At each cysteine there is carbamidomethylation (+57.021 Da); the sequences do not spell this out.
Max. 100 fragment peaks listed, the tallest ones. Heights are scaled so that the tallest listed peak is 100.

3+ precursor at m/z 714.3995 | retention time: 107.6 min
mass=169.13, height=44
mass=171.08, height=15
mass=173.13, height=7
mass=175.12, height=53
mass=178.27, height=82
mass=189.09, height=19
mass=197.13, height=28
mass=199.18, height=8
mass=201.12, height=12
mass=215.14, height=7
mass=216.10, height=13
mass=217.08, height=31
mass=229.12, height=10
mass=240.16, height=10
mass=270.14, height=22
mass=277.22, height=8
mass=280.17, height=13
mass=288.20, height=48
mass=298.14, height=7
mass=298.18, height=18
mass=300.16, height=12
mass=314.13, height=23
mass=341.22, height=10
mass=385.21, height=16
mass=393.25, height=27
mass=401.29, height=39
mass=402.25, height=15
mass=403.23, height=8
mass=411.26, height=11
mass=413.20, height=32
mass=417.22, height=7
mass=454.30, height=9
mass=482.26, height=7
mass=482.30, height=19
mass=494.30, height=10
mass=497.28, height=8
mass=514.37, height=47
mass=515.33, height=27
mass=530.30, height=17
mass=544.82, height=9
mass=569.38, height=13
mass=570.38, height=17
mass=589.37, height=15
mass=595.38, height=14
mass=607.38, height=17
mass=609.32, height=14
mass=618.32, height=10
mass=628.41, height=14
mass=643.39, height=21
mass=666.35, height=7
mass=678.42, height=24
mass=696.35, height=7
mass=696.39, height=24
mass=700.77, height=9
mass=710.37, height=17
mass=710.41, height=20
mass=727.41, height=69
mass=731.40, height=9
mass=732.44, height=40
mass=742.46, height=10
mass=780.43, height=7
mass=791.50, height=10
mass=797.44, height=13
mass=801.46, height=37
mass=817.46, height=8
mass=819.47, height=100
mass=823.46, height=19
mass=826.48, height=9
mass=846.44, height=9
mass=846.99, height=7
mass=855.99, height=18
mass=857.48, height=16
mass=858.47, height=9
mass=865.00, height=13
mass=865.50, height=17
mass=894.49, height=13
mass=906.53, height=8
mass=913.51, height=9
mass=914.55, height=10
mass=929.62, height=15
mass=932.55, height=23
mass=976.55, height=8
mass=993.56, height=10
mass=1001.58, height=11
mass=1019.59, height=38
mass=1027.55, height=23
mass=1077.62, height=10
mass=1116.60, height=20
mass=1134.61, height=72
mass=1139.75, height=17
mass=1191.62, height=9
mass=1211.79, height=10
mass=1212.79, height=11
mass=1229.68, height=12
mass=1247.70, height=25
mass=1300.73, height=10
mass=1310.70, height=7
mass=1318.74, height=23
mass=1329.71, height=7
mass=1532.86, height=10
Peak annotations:
y6	819.47
y9	1134.61
y1	175.12
y2	288.20
y4	514.37
int PV-CO	169.13
y5	732.44
y3	401.29
y8	1019.59
y6-H2O	801.46
b4	413.20
b2	217.08
int PV	197.13
int PVPV	393.25
y10	1247.70
b3	314.13
y11	1318.74
y7	932.55
y9-H2O	1116.60
int PVTIA	482.30
b8	823.46
a2	189.09
int PVT	298.18
y15-H2O^2+	855.99
b7	710.37
int PVPVTI	607.38
y15^2+ isotope	865.50
a4	385.21
int PVTIAL	595.38
b6	609.32
y15^2+	865.00
int PVT-H2O	280.17
b9	894.49
y10-H2O	1229.68
int VT	201.12
int ALD	300.16
int PVTI	411.26
y8-H2O	1001.58
y11-H2O	1300.73
int LD	229.12
y13	1532.86
int PVPVT	494.30
b12-H2O	1191.62
int TI	215.14
int VT-CO	173.13
Suggested sequence: TDPVPVTIALDSLSW[+31.9898]LLLR (fairly high)
Mods: dioxidation on W15
Calculated monoisotopic mass: 2140.1780 Da
Precursor error: -0.6 ppm
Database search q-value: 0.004
Neutral mass: 2140.177 Da
Stretches of unproven order: T1-D2, P5-V6

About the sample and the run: Digestion protease: trypsin. Acquisition instrument: Orbitrap Fusion Lumos.